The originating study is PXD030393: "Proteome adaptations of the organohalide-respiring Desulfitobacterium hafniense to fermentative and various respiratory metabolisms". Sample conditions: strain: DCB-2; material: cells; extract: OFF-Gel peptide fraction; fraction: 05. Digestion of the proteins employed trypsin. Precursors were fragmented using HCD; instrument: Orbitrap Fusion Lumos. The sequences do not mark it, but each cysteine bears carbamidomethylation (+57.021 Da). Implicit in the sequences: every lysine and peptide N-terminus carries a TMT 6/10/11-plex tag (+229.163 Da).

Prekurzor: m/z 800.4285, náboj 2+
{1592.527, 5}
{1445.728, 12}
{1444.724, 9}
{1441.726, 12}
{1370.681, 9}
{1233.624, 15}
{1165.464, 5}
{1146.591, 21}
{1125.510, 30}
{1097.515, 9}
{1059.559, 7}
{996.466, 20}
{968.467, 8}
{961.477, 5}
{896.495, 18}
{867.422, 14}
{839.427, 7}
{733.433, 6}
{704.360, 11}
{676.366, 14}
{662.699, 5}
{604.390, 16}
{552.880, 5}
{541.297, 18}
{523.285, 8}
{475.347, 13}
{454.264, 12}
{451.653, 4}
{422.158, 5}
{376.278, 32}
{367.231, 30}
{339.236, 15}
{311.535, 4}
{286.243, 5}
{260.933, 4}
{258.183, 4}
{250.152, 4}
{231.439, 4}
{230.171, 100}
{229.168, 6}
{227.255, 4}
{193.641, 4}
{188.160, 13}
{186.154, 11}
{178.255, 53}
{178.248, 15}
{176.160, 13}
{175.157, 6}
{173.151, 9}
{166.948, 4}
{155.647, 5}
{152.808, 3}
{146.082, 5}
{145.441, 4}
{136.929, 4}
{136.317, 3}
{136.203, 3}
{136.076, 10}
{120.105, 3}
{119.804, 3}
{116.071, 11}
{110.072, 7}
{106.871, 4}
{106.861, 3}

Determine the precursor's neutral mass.
Evaluating 2 × (m/z − 1.00728) gives 1598.842 Da.

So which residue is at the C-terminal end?
Lysine, K.

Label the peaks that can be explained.
230.171 (whole tag) | 376.278 (y1) | 367.231 (b1) | 1125.510 (b7) | 1146.591 (y7) | 996.466 (b6) | 896.495 (y5) | 541.297 (b3) | 604.390 (y3) | 339.236 (a1) | 1233.624 (y8) | 676.366 (a4) | 867.422 (b5) | 475.347 (y2) | 454.264 (b2) | 704.360 (b4) | 136.076 (Imm-Y) | 1097.515 (a7) | 968.467 (a6) | 523.285 (b3-H2O) | 1059.559 (y6) | 110.072 (Imm-H) | 839.427 (a5) | 733.433 (y4) | 422.158 (internal-YEQ[+0.9840])

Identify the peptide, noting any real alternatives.
- HSSYYEQ[+0.9840]VK, near certain

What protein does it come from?
Uncharacterized protein (Dhaf_2993, B8FYU3), residues 30 to 38.

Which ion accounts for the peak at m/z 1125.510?
The ion at m/z 1125.510 is b7, corresponding to the first 7 residues (HSSYYEQ), charge 1+.

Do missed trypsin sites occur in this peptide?
None present.

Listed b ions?
b1, b2, b3, b4, b5, b6 and b7.